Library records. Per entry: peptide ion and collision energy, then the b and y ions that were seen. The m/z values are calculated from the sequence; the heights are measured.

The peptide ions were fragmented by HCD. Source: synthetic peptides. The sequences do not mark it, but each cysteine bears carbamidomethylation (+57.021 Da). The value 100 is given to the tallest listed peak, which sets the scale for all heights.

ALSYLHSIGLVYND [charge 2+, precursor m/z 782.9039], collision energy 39
134.045	13	y1
185.128	61	b2
248.088	100	y2
272.160	29	b3
411.151	15	y3
435.224	30	b4
548.308	15	b5
685.367	60	b6
772.399	71	b7
885.483	14	b8
942.504	92	b9
1055.588	30	b10
1154.657	7	b11

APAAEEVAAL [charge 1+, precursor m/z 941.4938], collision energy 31
169.097	23	b2
203.139	2	y2
240.134	55	b3
274.176	2	y3
311.171	35	b4
440.214	48	b5
569.257	100	b6
668.325	91	b7
739.362	60	b8
810.399	19	b9
870.457	2	y9

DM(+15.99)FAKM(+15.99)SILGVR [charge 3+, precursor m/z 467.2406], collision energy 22
175.119	2	y1
222.650	10	y4^2+
263.070	15	b2
274.187	2	y2
331.209	39	y3
378.656	3	b6^2+
410.138	4	b3
422.172	13	b7^2+
444.293	100	y4
460.273	5	y8^2+
478.714	7	b8^2+
481.175	5	b4
495.792	10	y9^2+
535.256	3	b9^2+
557.377	5	y5
569.326	41	y10^2+
609.270	3	b5
644.409	6	y6
756.305	2	b6
843.338	14	b7
956.422	9	b8

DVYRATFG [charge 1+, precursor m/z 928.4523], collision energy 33
215.103	17	b2
223.108	9	y2
378.166	10	b3
395.193	4	y4
534.267	59	b4
551.294	12	y5
605.304	6	b5
706.352	6	b6
714.357	9	y6
813.425	100	y7
853.420	11	b7

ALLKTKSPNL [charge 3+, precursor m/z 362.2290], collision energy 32
132.102	83	y1
185.128	100	b2
246.145	11	y2
298.213	14	b3
343.198	45	y3
394.237	11	y7^2+
426.307	8	b4
430.230	26	y4
527.355	17	b5
659.372	42	y6
742.482	30	b7
787.467	28	y7

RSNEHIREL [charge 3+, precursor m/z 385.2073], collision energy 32
132.102	3	y1
244.140	10	b2
312.646	22	b5^2+
334.198	17	y5^2+
358.183	58	b3
369.188	2	b6^2+
417.246	85	y3
447.239	5	b7^2+
487.226	92	b4
499.257	3	y8^2+
511.760	1	b8^2+
530.330	100	y4
624.285	21	b5
667.389	27	y5
737.369	3	b6
796.431	3	y6
997.506	3	y8

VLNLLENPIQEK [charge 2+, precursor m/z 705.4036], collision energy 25
147.113	4	y1
213.160	27	b2
276.155	12	y2
327.203	58	b3
404.214	13	y3
440.287	36	b4
517.298	2	y4
542.306	2	y9^2+
553.371	16	b5
599.327	12	y10^2+
614.351	36	y5
655.869	7	y11^2+
682.413	8	b6
728.394	47	y6
796.456	6	b7
857.436	100	y7
970.520	99	y8
1006.593	3	b9
1083.604	29	y9
1134.652	2	b10
1197.647	56	y10
1263.694	2	b11
1310.731	2	y11

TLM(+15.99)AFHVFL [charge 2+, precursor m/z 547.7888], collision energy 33
132.102	34	y1
215.139	88	b2
279.170	66	y2
359.173	33	b6^2+
362.174	14	b3
433.212	8	b4
497.265	10	y8^2+
515.298	37	y4
580.280	12	b5
662.366	22	y5
717.339	51	b6
733.403	27	y6
880.439	100	y7
963.476	6	b8
993.523	5	y8

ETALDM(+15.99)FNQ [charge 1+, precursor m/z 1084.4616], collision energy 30
147.076	44	y1
231.098	22	b2
261.119	100	y2
302.135	83	b3
408.188	76	y3
415.219	27	b4
530.246	71	b5
555.223	49	y4
670.250	29	y5
677.281	73	b6
824.349	37	b7

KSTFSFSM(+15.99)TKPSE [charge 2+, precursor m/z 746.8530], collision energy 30
148.060	7	y1
216.134	8	b2
235.092	13	y2
317.182	3	b3
332.145	100	y3
460.240	8	y4
464.250	4	b4
551.282	4	b5
561.288	4	y5
629.810	5	b11^2+
673.326	8	b12^2+
698.351	7	b6
708.323	3	y6
785.383	3	b7
795.355	7	y7
932.418	3	b8
942.424	4	y8
1029.456	8	y9
1033.466	7	b9
1161.561	20	b10
1176.524	4	y10
1277.572	4	y11
1364.604	3	y12

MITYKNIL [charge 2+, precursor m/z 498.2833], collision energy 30
132.102	35	y1
245.132	70	b2
245.186	5	y2
346.180	13	b3
487.324	37	y4
650.387	24	y5
751.435	100	y6

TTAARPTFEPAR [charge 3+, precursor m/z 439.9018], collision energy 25
175.119	1	y1
203.103	9	b2
343.209	6	y3
487.264	1	y8^2+
522.783	15	y9^2+
558.301	100	y10^2+
608.825	22	y11^2+
817.420	1	y7

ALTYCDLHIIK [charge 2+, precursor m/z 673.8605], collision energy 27
147.113	22	y1
185.128	44	b2
260.197	21	y2
286.176	28	b3
373.281	12	y3
449.744	9	y7^2+
510.340	11	y4
531.276	25	y8^2+
581.800	100	y9^2+
623.424	10	y5
638.342	21	y10^2+
738.451	17	y6
898.482	72	y7
974.440	8	b8
1061.545	52	y8
1087.524	14	b9
1162.593	74	y9
1200.608	13	b10

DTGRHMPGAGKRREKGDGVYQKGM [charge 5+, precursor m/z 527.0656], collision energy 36
150.058	12	y1
207.080	21	y2
217.082	6	b2
284.135	50	b5^2+
313.652	9	y5^2+
335.175	29	y3
349.656	41	b6^2+
430.204	12	b4
463.233	24	y4
474.249	3	b13^3+
517.264	6	b14^3+
567.263	82	b5
612.988	6	y17^3+
617.311	9	b17^3+
626.297	13	y5
632.820	3	b12^2+
636.319	9	b18^3+
645.339	100	y18^3+
669.341	29	b19^3+
689.019	6	y19^3+
698.304	12	b6
723.696	19	b20^3+
766.382	7	b21^3+
782.387	4	y7